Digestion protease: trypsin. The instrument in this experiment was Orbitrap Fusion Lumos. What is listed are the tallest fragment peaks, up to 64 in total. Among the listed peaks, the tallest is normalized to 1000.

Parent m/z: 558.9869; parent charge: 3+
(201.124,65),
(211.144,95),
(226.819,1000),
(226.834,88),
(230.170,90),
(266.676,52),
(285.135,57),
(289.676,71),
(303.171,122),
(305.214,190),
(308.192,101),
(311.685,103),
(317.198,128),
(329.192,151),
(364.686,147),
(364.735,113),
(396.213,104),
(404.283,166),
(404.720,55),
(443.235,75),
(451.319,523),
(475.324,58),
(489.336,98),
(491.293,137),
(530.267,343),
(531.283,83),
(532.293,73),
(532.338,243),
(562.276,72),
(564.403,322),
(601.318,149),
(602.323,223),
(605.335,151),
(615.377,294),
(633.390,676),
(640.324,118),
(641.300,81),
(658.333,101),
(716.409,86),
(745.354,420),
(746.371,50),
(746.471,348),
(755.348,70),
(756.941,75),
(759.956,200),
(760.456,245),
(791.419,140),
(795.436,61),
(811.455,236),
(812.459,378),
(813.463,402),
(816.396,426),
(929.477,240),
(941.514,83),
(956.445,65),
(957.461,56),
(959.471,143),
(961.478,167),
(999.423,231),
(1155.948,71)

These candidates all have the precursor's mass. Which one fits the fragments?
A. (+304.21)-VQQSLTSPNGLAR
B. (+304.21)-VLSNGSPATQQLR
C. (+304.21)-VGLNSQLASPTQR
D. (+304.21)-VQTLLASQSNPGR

D, peptide (+304.21)-VQTLLASQSNPGR.

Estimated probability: 0.99
Peak identities: 633.39 -> b_3, 816.40 -> y_8, 745.35 -> y_7, 746.47 -> b_4, 530.27 -> y_5, 615.38 -> b_3-H2O, 532.34 -> b_2, 929.48 -> y_9, 305.21 -> tag ion, 404.28 -> b_1, 329.19 -> y_3, 658.33 -> y_6, 641.30 -> y_6-NH3, 443.24 -> y_4